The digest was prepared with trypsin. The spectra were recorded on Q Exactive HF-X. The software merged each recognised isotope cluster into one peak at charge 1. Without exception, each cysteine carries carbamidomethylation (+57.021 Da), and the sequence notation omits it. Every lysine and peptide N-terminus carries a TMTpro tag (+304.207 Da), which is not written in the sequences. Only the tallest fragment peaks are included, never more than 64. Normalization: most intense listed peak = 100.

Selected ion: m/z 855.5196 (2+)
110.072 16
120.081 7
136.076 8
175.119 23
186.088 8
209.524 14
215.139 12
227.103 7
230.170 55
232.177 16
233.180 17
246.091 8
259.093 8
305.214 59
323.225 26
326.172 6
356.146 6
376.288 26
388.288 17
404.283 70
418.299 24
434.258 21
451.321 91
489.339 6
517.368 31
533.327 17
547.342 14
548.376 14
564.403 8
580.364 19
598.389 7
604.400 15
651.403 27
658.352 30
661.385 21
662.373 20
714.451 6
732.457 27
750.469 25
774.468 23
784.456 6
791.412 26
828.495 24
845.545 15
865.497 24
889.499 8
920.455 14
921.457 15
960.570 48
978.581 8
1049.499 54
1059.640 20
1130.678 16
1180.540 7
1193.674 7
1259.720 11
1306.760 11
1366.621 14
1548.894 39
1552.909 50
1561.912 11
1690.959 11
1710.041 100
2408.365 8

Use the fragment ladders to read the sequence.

Precursor m/z 855.5196, charge 2+, neutral mass 1709.025 Da.

y ions in order from the C-terminus, measured from water plus a proton (19.018):
y1 451.321: +432.303 = K(+304.21)
y2 580.364: +129.043 = a gap consistent with E
y3 651.403: +71.039 = A
y4 750.469: +99.066 = V
y5 865.497: +115.028 = D
y6 978.581: +113.084 = L/I
y8 1193.674: +215.093 = maybe N + T, or Q + S; order not shown
y9 1306.760: +113.086 = L/I
Whole peptide (MH+) minus the last y ion: 403.27 = V with the terminal +304.21

b-ion ladder, read starting at the N-terminus, from a single proton (1.007):
b1 404.283: +403.276 = V with the terminal +304.21
b2 517.368: +113.085 = L/I
b3 604.400: +87.032 = S
b4 732.457: +128.057 = Q
b5 845.545: +113.088 = L/I
b6 960.570: +115.025 = D
b7 1059.640: +99.070 = V
b8 1130.678: +71.038 = A
b9 1259.720: +129.042 = a gap consistent with E
Subtract the last b ion from the whole peptide (MH+, less water): 432.30 = K(+304.21)

That gives VLSQLDVA[129.042]K; these steps do not settle the rest. I and L are not distinguished.

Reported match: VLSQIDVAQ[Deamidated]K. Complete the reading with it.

- Q[Deamidated]: calculated 129.043, observed 129.042
Calculated mass 1709.022 Da; observed 1709.025 Da.

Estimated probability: 99%
Peaks accounted for: [(305.214, "cleaved tag"), (376.288, "a1"), (404.283, "b1"), (451.321, "y1"), (517.368, "b2"), (580.364, "y2"), (604.400, "b3"), (651.403, "y3"), (714.451, "b4-18"), (732.457, "b4"), (750.469, "y4"), (845.545, "b5"), (865.497, "y5"), (960.570, "b6"), (978.581, "y6"), (1059.640, "b7"), (1130.678, "b8"), (1193.674, "y8"), (1259.720, "b9"), (1306.760, "y9"), (1710.041, "precursor")]